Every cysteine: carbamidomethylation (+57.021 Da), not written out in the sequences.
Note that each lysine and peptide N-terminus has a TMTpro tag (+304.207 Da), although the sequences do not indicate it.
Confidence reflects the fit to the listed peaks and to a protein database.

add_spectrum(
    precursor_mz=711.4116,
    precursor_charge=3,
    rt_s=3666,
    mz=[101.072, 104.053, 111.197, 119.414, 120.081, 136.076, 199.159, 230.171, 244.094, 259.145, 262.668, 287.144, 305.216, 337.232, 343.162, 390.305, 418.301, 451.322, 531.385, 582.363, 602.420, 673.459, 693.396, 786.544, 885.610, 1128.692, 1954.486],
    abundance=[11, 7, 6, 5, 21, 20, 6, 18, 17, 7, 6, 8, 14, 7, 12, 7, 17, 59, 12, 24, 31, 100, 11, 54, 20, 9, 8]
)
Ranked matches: {"LLAALVQDYMQMK": "99%"}
PTMs: only the fixed ones
Theoretical neutral mass: 2131.2030 Da
Error: +4.6 ppm
Intensity explained: 82%
Cleavages seen: 9 of 12
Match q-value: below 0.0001
Species: Mus musculus
Precursor neutral mass: 2131.213 Da
Residues the ladder does not order: Q7-D8, Y9-Q11
Peak identities: y1 (451.322); y2 (582.363); b1 (418.301); b2 (531.385); b3 (602.420); b4 (673.459); b5 (786.544); b6 (885.610); b8 (1128.692); y3-NH3 (693.396); a1 (390.305); int(QD) (244.094); int(VQD) (343.162); immonium Q (101.072); immonium M (104.053); immonium Y (136.076); tag ion (305.216)

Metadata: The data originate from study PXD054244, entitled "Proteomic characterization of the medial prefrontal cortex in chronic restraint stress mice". The sample was prepared from Mus musculus. Sample details: material: medial prefrontal cortex. Enzymatic digestion was performed using trypsin. Instrument = Orbitrap Fusion Lumos.